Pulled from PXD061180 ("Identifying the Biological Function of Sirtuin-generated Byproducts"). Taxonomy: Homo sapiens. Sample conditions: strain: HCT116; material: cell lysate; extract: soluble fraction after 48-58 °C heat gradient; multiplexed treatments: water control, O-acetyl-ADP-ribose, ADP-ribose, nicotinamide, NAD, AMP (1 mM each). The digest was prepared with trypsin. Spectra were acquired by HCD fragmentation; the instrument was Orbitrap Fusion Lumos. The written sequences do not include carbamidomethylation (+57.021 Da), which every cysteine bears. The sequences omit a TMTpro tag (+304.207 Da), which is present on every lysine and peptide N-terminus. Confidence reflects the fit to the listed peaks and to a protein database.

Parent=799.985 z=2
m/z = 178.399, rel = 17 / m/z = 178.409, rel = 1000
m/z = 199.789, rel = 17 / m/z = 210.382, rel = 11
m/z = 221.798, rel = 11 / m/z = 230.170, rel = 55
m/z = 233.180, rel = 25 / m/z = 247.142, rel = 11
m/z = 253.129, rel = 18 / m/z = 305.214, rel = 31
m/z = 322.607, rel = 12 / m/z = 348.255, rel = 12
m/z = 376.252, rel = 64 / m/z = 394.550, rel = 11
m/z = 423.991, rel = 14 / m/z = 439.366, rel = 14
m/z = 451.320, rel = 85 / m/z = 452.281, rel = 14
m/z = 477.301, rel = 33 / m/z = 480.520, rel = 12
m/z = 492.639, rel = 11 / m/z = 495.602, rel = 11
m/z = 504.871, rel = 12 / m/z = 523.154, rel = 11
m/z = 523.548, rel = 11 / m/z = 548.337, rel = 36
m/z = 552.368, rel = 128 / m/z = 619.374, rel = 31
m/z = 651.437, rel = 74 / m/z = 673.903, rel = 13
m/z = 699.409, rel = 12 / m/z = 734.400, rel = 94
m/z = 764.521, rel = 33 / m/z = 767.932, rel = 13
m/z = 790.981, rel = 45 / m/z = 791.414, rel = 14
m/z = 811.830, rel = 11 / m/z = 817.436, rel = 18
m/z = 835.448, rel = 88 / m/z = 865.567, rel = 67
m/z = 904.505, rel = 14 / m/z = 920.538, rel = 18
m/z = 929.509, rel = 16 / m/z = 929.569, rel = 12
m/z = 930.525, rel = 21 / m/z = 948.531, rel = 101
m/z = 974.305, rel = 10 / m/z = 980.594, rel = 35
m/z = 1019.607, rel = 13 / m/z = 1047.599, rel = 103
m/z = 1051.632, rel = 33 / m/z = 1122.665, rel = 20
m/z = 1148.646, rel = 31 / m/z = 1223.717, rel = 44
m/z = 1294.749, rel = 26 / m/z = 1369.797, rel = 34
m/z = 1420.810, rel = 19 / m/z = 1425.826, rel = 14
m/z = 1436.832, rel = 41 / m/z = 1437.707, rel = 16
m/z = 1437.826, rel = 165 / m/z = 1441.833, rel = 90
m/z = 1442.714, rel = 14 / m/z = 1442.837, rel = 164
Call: ATAADTLVTK, 0.99
Chemical formula: C58[13C]14H125N13[15N]4O22
Explained intensity: 39%
Taxon: Homo sapiens
Observed mass: 1597.955 Da
Residues the ladder does not order: none
Peak labels: 451.320 = y1, 552.368 = y2, 651.437 = y3, 764.521 = y4, 865.567 = y5, 980.594 = y6, 1051.632 = y7, 1122.665 = y8, 1223.717 = y9, 376.252 = b1, 477.301 = b2, 548.337 = b3, 619.374 = b4, 734.400 = b5, 835.448 = b6, 948.531 = b7, 1047.599 = b8, 1148.646 = b9, 817.436 = b6-H2O, 930.525 = b7-H2O, 348.255 = a1, 920.538 = a7, 1019.607 = a8, 790.981 = prec-H2O^2+, 305.214 = cleaved tag